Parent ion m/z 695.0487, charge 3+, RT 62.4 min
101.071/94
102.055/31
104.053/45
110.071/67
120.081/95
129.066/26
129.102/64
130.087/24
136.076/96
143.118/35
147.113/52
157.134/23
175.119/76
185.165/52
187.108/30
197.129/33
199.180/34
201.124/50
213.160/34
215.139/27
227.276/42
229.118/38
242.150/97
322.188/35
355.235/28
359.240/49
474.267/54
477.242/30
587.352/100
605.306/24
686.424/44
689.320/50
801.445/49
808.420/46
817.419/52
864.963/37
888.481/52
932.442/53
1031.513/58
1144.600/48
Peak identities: 175.119 y1 +R | 477.242 y4 +SSQ | 689.320 y6 +PD | 817.419 y7 +K | 932.442 y8 +D | 1031.513 y9 +V | 1144.600 y10 +I | 808.420 y15²⁺ | 864.963 y16²⁺ +L | 129.066 b2 +GA | 242.150 b3 +L | 355.235 b4 +L | 101.071 a2
Candidates, best first: {"GALLLDISGVIVDKPDSSQR": "fairly confident"}
Share of listed intensity explained: 35% | Bonds covered: 11 of 19 | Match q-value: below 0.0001 | Residues the ladder does not order: G1-A2, D6-V10, P15-D16, S17-Q19

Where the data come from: Proteolysis was carried out with trypsin. The method of fragmentation was HCD.